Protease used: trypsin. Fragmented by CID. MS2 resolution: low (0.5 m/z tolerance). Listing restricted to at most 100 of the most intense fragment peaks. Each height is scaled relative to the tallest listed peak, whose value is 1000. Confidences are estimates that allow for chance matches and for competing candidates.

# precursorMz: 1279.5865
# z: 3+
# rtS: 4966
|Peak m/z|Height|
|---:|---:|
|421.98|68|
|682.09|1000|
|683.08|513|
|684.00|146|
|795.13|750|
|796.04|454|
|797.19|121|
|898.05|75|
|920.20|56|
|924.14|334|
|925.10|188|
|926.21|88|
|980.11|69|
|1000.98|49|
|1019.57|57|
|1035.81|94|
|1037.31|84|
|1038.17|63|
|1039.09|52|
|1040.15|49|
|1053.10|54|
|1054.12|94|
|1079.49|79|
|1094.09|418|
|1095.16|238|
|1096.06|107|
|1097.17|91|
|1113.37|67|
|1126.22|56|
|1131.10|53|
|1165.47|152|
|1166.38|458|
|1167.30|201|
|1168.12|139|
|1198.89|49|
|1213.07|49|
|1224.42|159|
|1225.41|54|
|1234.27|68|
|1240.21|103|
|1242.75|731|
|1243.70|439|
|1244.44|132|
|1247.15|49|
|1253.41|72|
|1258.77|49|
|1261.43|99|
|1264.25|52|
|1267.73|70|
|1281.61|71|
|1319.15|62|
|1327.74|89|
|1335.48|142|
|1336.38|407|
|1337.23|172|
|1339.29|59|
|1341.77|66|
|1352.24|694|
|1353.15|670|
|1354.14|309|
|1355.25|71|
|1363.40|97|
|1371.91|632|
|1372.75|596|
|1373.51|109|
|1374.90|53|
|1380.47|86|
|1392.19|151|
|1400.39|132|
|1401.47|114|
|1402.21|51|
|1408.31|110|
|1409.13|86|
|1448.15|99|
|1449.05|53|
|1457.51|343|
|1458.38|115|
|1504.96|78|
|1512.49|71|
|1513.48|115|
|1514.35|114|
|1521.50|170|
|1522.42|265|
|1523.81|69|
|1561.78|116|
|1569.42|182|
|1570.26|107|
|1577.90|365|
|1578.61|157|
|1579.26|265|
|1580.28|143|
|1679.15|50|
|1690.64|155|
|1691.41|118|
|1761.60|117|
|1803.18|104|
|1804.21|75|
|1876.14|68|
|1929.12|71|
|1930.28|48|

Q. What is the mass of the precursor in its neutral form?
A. With 1.00728 as the proton mass, (m/z − 1.00728) × 3 = 3835.738 Da.

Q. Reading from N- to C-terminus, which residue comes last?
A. Arginine, written R.

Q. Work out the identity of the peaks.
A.
* 421.98 = y3
* 682.09 = y5
* 683.08 = y5 13C
* 795.13 = y6
* 796.04 = y6 13C
* 924.14 = y7 or b9
* 1035.81 = y18^2
* 1037.31 = y8
* 1038.17 = y8 13C
* 1053.10 = b10
* 1079.49 = y19^2
* 1094.09 = y9
* 1095.16 = y9 13C
* 1165.47 = y10
* 1166.38 = b11
* 1167.30 = b11 13C
* 1242.75 = y22^2
* 1253.41 = a12
* 1261.43 = y11-18
* 1264.25 = b12-17
* 1336.38 = b25^2 or y24^2
* 1352.24 = b13
* 1353.15 = b13 13C
* 1371.91 = b26^2
* 1400.39 = b27^2
* 1408.31 = y12
* 1409.13 = y12 13C
* 1448.15 = b28-18^2 or y26-18^2
* 1457.51 = y26^2 or b28^2
* 1504.96 = y27-18^2
* 1512.49 = b29-18^2
* 1521.50 = b29^2
* 1577.90 = b30^2
* 1578.61 = y28^2

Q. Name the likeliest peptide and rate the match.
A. LIGPNGEENEIDAPDDSYILDSAENAGLELPYSC[Carbamidomethyl]R
Chance of being right: 99%
Other contenders: none close

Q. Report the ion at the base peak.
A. At m/z 682.09 the ion is y5, which denotes the last 5 residues (PYSCR), charge 1+.

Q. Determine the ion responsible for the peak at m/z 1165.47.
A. What appears at m/z 1165.47 is y10, namely the last 10 residues (AGLELPYSCR), charge 1+.

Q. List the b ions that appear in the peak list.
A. b10, b11, b13, b26, b27, b29 and b30.